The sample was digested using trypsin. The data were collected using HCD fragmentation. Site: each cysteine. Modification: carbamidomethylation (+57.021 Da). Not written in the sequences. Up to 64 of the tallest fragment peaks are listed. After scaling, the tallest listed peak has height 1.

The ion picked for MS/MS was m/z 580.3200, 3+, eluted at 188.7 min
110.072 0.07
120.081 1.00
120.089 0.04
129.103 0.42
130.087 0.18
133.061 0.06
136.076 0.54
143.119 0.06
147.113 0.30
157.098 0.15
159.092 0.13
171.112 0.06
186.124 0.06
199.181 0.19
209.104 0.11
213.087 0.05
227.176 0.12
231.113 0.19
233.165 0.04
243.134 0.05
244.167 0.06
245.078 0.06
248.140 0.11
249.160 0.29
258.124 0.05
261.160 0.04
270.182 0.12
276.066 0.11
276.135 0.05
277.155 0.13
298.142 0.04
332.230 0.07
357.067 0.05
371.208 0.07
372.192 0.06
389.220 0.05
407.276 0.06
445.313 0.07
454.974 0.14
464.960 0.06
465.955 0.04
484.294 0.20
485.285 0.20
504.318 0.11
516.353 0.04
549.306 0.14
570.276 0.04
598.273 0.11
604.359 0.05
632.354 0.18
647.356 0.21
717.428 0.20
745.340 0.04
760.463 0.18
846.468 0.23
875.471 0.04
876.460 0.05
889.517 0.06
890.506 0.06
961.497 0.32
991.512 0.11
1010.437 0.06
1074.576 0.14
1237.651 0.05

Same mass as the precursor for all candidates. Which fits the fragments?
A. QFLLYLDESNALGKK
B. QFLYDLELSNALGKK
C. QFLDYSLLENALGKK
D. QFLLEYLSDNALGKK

Option A: QFLLYLDESNALGKK. The matched b and y ions number 11 for A, 7 for B, 6 for C and 7 for D.

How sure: firm, 99%
Assignments: 147.113 is y1 | 332.230 is y3 | 445.313 is y4 | 516.353 is y5 | 717.428 is y7 | 846.468 is y8 | 961.497 is y9 | 1074.576 is y10 | 1237.651 is y11 | 276.135 is b2 | 389.220 is b3 | 129.103 is y1-H2O | 130.087 is y1-NH3 | 258.124 is b2-H2O | 371.208 is b3-H2O | 372.192 is b3-NH3 | 484.294 is b4-H2O | 647.356 is b5-H2O | 875.471 is b7-H2O | 876.460 is b7-NH3 | 248.140 is a2 | 143.119 is int LG-CO | 171.112 is int LG | 186.124 is int GK | 199.181 is int LL-CO | 227.176 is int LL | 233.165 is int FL-CO | 245.078 is int DE | 249.160 is int LY-CO | 261.160 is int FL | 277.155 is int LY | 120.081 is Imm-F | 136.076 is Imm-Y